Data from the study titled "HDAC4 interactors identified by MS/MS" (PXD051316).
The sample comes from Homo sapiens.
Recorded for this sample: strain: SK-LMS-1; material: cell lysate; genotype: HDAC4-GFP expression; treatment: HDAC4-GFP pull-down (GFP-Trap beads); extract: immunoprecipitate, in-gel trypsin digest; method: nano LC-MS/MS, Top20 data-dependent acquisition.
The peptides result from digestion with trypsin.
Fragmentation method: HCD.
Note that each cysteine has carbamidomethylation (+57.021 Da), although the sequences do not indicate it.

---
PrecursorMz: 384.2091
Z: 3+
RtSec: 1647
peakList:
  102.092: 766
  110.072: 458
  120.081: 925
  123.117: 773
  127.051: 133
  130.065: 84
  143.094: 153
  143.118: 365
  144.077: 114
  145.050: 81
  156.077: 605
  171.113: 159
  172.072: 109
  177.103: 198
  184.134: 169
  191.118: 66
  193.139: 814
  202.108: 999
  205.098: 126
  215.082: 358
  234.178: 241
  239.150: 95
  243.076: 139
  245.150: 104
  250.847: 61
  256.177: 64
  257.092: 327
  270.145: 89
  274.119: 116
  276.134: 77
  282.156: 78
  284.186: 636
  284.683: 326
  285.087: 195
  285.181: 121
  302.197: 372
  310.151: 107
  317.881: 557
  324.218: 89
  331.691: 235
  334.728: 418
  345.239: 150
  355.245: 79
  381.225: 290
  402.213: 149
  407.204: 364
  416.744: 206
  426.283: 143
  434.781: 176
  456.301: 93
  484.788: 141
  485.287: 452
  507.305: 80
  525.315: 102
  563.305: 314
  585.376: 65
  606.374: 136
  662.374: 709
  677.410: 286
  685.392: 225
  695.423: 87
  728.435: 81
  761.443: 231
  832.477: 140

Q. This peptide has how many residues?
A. Residues: 11.

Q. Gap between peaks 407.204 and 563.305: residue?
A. The match is arginine (R): gap 156.101, residue mass 156.101.

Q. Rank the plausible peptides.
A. NGFAVVRPPGH
Confidence: 99%
Lower-ranked matches: none

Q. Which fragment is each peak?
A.
110.072  H immonium
120.081  F immonium
144.077  a2
156.077  y1
172.072  b2
276.134  int GFA
282.156  y5^2
310.151  y3
331.691  y6^2
355.245  int VVR
381.225  y7^2
407.204  y4
416.744  y8^2
426.283  int AVVR
563.305  y5
662.374  y6
761.443  y7
832.477  y8

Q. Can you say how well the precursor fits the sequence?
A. Referenced to the computed m/z of 384.2087, the error is +1.0 ppm.

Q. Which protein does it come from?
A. Histone deacetylase 9 (HDAC9, Q9UKV0), residues 772 to 782; number of other genes with the same peptide: 2.

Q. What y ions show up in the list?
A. y1, y3, y4, y5, y6, y7 and y8.

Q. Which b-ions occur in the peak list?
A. b2.